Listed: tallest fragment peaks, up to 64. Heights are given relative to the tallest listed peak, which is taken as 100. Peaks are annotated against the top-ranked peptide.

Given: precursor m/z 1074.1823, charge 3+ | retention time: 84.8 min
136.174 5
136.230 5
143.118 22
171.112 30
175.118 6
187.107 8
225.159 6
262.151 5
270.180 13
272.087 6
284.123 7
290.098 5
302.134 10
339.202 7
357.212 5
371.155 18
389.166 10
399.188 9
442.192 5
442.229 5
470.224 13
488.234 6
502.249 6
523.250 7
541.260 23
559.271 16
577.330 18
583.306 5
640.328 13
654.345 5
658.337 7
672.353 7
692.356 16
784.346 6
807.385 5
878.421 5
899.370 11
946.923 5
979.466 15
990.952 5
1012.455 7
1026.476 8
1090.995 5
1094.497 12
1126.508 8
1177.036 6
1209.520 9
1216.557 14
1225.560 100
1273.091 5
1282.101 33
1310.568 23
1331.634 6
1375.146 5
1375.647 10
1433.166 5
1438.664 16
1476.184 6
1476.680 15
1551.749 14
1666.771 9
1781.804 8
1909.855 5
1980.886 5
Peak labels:
- 1225.56: y23^2
- 1282.10: y24^2
- 171.11: b2
- 541.26: b6-18
- 1310.57: y12
- 143.12: a2
- 577.33: y5
- 692.36: y6
- 1438.66: y13
- 559.27: b6
- 979.47: y9
- 1476.68: y28^2 iso1
- 1216.56: y23-18^2
- 1551.75: y14
- 640.33: b7-18
- 470.22: internal PTAEA
- 270.18: b3
- 1094.50: y10
- 1375.65: y26^2 iso1
- 302.13: internal VSD
- 389.17: internal VSDS
- 1666.77: y15
- 399.19: internal PTAE
- 1209.52: y11
- 1026.48: y19^2
- 1781.80: y16
- 1126.51: y21^2
- 187.11: internal VS
- 339.20: b4-18
- 658.34: b7
- 284.12: internal VSD-18
- 1177.04: y22^2
- 272.09: internal SDS-18
- 1331.63: y25^2
- 1476.18: y28^2
- 175.12: y1
- 290.10: internal SDS
- 1375.15: y26^2
- 1980.89: y18
- 946.92: y17-17^2
- 807.39: y7
- 1273.09: y24-18^2
- 262.15: y2
- 1091.00: y20^2
- 1909.86: y17
- 357.21: b4
- 990.95: y18^2
- 878.42: y8
Leading candidate: AVVSDSVLPTAEAAQDDIKTDDTADDTTLSR
Chance of being right: 0.99
Mods: none
Calculated monoisotopic mass: 3219.5267 Da
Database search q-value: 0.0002
Protein match: Uncharacterized protein (MARPO_0081s0068, A0A2R6WKH0)
Taxon: Marchantia polymorpha
Neutral mass: 3219.525 Da
Cleavage: one end was not made by the enzyme

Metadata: organism=Marchantia polymorpha. Protease: trypsin. Fragmentation: HCD; instrument: Orbitrap Exploris 480.